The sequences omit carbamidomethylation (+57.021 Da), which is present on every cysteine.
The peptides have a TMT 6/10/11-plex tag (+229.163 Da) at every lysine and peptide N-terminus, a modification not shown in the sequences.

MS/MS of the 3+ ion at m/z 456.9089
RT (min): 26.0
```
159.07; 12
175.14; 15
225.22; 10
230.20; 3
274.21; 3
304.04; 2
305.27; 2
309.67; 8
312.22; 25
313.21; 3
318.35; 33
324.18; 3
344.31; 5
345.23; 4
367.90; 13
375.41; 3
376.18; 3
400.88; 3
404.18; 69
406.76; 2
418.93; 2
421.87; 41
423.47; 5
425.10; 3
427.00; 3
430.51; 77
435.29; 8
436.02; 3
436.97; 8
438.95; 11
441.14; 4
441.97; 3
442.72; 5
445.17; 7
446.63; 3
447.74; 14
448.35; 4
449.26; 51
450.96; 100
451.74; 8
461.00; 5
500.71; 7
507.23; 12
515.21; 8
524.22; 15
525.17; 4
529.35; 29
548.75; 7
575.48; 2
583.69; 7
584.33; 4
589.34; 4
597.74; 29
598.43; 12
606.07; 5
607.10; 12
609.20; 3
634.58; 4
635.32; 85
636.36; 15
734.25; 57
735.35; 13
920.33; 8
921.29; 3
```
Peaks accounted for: {"175.14": "y1 +R", "312.22": "y2 +H", "449.26": "y3 +H", "225.22": "y3(2+)", "318.35": "y4(2+) +W", "344.31": "b1 +N", "507.23": "b2 +Y", "529.35": "b6(2+)", "597.74": "b7(2+) +H", "367.90": "y5(2+) or b4(2+)", "635.32": "y4 or b3", "734.25": "y5 or b4", "450.96": "precursor-H2O(3+)", "159.07": "immonium W"}
Possible identities:
#1 NYQVWHHR, probability 99%
PTMs: only the fixed ones
Chemical formula: C60[13C]4H90N19[15N]O14
Precursor error: -0.1 ppm
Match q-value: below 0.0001
Protein's organism: Mus musculus
Precursor neutral mass: 1367.705 Da

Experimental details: Organism(s): Mus musculus. The protein sample was treated with trypsin for digestion. Fragmentation method: CID. Fragment tolerance: 0.5 m/z.